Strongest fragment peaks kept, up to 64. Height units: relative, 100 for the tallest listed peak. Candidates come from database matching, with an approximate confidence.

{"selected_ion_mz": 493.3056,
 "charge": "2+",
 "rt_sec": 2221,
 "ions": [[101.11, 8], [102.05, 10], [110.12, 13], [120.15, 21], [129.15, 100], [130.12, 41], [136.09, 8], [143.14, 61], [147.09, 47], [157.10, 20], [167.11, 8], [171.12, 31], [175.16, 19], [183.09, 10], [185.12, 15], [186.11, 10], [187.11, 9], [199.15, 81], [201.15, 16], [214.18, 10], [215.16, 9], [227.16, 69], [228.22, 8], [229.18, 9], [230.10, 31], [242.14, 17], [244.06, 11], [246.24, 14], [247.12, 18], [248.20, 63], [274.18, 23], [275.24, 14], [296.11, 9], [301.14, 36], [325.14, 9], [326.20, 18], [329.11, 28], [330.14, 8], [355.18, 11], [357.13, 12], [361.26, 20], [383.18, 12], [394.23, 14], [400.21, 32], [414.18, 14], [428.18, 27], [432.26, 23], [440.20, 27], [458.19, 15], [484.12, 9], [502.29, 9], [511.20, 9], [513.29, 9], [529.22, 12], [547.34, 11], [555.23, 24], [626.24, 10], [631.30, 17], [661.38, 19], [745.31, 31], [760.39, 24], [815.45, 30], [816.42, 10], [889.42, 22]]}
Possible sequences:
  AVAIENLKK (confidence 0.99)
Mods: none | Chemical formula: C44H80N12O13 | Theoretical neutral mass: 984.5968 Da | Precursor mass error: -0.1 ppm | Bond coverage: 5 of 8 | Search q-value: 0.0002 | Source protein: ATP-dependent 6-phosphofructokinase isozyme 1 (pfkA, P0A797) | Position in protein: 84-92 | Taxon: Escherichia coli | Residues the ladder does not order: A1-V2, N6-K8
Peak annotations:
147.09: y1
502.29: y4
631.30: y5
815.45: y7
171.12: b2
242.14: b3
355.18: b4
129.15: y1-18
143.14: a2
214.18: a3
816.42: y7 13C

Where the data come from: The sample was sourced from Escherichia coli. Recorded for this sample: material: cells. Protease: trypsin. Instrument used: Orbitrap Fusion Lumos. Fragment m/z values are accurate only to about 0.5.